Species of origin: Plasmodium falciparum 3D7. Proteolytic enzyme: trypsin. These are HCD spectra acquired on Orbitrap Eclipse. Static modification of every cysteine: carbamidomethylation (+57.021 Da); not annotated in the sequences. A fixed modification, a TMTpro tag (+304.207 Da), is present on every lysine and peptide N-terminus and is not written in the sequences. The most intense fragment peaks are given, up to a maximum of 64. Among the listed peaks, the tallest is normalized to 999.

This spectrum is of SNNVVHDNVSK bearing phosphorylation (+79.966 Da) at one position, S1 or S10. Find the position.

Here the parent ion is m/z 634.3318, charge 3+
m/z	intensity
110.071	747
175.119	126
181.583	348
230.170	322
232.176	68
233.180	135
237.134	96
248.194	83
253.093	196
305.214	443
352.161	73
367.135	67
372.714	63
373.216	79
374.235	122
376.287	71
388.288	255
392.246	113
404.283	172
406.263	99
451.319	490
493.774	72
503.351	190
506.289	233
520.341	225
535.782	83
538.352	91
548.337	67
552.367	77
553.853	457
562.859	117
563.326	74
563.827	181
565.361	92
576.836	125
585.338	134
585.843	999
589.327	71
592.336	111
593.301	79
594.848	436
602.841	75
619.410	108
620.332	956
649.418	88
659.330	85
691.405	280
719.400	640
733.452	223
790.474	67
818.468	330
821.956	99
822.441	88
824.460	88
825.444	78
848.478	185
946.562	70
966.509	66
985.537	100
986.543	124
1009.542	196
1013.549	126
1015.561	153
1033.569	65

Fits S10, not S1: b3 at 620.332, b4 at 719.400 and b5 at 818.468. The peptide is SNNVVHDNVS(ph)K, with the modification on S10.

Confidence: firm
Matched peaks: 110.071 -> immonium H, 305.214 -> intact tag, 352.161 -> internal VHD, 367.135 -> internal HDN, 392.246 -> b1, 451.319 -> y1, 506.289 -> b2, 520.341 -> y2-H3PO4, 535.782 -> b7 2+, 592.336 -> a3, 619.410 -> y3-H3PO4, 620.332 -> b3, 691.405 -> a4, 719.400 -> b4, 733.452 -> y4-H3PO4, 790.474 -> a5, 818.468 -> b5, 848.478 -> y5-H3PO4, 985.537 -> y6-H3PO4, 986.543 -> y6-H3PO4 isotope